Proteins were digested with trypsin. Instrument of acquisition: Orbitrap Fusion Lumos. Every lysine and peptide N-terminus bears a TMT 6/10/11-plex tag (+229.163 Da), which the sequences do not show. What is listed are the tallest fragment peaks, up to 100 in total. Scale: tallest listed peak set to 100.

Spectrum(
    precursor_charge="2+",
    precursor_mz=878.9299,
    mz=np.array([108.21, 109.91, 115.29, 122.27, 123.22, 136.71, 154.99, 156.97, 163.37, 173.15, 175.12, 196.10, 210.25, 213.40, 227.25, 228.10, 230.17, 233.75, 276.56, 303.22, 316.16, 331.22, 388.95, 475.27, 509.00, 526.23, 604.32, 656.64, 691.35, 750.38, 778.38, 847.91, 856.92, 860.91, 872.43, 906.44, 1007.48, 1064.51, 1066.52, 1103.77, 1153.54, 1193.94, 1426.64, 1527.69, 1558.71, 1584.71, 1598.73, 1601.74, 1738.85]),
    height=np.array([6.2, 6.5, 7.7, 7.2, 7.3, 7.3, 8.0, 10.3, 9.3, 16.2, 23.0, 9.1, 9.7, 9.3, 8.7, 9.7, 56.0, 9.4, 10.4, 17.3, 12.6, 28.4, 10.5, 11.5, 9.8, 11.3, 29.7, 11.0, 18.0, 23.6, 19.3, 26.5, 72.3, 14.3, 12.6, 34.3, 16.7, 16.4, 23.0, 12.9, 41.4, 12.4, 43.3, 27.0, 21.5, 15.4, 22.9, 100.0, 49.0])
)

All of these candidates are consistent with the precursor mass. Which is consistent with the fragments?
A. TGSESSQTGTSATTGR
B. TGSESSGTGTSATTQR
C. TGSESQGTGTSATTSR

TGSESSQTGTSATTGR, candidate A. How many b and y ions does each candidate match? 13 for A, 9 for B and 8 for C.

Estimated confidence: firm, 99%
Peak identities:
mz,ion
175.12,y1+
750.38,y8+
1066.52,y11+
1153.54,y12+
1426.64,y15+
331.22,b1+
475.27,b3+
604.32,b4+
691.35,b5+
778.38,b6+
906.44,b7+
1007.48,b8+
1064.51,b9+
316.16,y3-NH3+
303.22,a1+
230.17,tag ion